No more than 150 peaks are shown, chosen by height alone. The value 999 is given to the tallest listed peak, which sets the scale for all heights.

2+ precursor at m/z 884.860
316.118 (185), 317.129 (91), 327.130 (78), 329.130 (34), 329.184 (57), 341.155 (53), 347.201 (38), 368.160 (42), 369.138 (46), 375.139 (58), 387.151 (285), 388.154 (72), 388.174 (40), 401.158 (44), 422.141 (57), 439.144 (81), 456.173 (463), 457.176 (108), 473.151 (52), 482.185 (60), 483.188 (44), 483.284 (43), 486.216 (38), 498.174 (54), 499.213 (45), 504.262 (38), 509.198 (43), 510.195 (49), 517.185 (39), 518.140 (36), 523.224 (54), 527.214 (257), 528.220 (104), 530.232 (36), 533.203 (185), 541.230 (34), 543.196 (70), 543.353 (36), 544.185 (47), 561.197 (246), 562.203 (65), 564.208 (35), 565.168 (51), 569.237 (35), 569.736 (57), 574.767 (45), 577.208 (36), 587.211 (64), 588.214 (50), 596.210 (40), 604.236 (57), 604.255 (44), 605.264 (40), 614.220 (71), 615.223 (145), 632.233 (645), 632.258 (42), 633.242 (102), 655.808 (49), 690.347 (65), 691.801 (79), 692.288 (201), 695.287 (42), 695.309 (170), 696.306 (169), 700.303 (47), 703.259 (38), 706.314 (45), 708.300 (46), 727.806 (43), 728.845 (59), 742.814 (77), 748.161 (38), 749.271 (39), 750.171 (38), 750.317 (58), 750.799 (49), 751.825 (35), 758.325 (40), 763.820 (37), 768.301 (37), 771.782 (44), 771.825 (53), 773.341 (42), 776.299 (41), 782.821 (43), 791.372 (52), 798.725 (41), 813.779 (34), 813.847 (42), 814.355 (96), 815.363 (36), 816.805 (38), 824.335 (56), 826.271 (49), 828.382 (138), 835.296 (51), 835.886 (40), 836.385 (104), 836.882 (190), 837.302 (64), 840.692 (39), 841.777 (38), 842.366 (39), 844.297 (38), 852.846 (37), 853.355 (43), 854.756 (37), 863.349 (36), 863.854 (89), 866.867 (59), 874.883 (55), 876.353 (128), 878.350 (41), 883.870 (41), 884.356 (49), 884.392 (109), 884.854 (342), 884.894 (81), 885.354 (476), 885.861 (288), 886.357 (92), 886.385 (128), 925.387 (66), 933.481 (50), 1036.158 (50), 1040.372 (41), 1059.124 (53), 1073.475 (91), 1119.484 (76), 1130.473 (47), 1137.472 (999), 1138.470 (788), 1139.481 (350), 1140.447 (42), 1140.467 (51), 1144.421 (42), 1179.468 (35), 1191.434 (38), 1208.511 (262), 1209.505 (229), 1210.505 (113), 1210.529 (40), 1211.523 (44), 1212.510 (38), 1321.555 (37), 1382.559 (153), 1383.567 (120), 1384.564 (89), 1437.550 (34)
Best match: ADEAC(pam)APDTESNM(ox)AEK (90%)
Mods: propionamide on C5 and oxidation on M13
Formula: C68H109N19O32S2
Matched intensity: 49%
Bonds covered: 7 of 15
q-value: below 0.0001
Protein: Diacylglycerol kinase gamma (DGKG, P49619)
Position in protein: 116-131
Measured neutral mass: 1767.705 Da
Order not fixed by the main ion series: A1-E3, P7-D8, S11-K16
Assigned peaks:
y6 695.309
y7 824.335
y8 925.387
y10 1137.472
y10++ 569.237
y11 1208.511
y12 1382.559
b3 316.118
b4 387.151
b5 561.197
b6 632.233
y3-H2O 329.184
y10-CH4SO 1073.475
y14-H2O++ 782.821
b4-H2O 369.138
b6-H2O 614.220
a5 533.203
a6 604.236
precursor++ 884.854
int. AC(pam)A 317.129
b4 M+1 388.154
b5 M+1 562.203
b6 M+1 633.242
precursor++ M+1 885.354
precursor++ M+2 885.861
precursor++ M+3 886.357
y10 M+1 1138.470
y10 M+2 1139.481
y11 M+1 1209.505
y11 M+2 1210.505
y12 M+1 1383.567
y12 M+2 1384.564

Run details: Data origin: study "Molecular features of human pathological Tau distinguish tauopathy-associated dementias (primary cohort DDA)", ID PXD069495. Organism(s): Homo sapiens. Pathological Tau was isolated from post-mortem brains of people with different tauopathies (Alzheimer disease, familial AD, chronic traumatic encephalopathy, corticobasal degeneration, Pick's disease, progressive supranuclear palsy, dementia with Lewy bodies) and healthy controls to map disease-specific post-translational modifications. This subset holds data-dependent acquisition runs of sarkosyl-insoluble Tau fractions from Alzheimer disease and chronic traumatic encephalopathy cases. Experimental condition: material: cerebral cortex; clinical group: Alzheimer disease; extract: sarkosyl-insoluble fraction. For digestion, trypsin was used. Run on timsTOF Pro.